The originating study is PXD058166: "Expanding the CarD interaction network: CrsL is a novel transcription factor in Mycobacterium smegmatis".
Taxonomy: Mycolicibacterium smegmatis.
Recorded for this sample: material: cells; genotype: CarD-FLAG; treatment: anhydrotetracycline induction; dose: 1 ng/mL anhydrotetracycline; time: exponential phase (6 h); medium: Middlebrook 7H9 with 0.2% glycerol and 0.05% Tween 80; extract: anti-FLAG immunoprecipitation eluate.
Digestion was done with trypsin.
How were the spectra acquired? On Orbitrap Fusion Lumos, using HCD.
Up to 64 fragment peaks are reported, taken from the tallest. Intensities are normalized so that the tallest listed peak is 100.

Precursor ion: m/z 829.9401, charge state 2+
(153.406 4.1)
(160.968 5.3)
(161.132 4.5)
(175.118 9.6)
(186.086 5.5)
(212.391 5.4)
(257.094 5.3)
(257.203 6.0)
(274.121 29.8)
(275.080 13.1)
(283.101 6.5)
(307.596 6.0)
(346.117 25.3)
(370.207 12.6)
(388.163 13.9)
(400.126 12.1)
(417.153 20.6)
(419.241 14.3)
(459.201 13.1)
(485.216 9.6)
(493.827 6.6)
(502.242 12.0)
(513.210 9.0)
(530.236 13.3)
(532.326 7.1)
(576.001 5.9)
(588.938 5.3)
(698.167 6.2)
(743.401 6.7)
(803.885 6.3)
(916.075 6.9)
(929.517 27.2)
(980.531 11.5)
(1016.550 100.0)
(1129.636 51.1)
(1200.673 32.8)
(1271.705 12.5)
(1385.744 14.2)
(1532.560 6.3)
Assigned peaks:
175.118,y1
186.086,int NA
274.121,b2
275.080,int C[+57.0215]N
346.117,int C[+57.0215]NA
370.207,int NAAL
388.163,b3
417.153,int C[+57.0215]NAA
419.241,y3
459.201,b4
502.242,a5
513.210,b5-NH3
530.236,b5
532.326,y4
929.517,y8
1016.550,y9
1129.636,y10
1200.673,y11
1271.705,y12
1385.744,y13
Candidate peptides: {"IC[+57.0215]NAALSTPQAIMLR": 0.99}
Mods: carbamidomethylation on C2
Formula: C70H123N21O21S2
Monoisotopic mass: 1657.8644 Da
Precursor mass error: +0.8 ppm
Cleavages seen: 9 of 14
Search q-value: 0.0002
Precursor neutral mass: 1657.866 Da
Order not fixed by the main ion series: I1-C2, T8-A11, M13-L14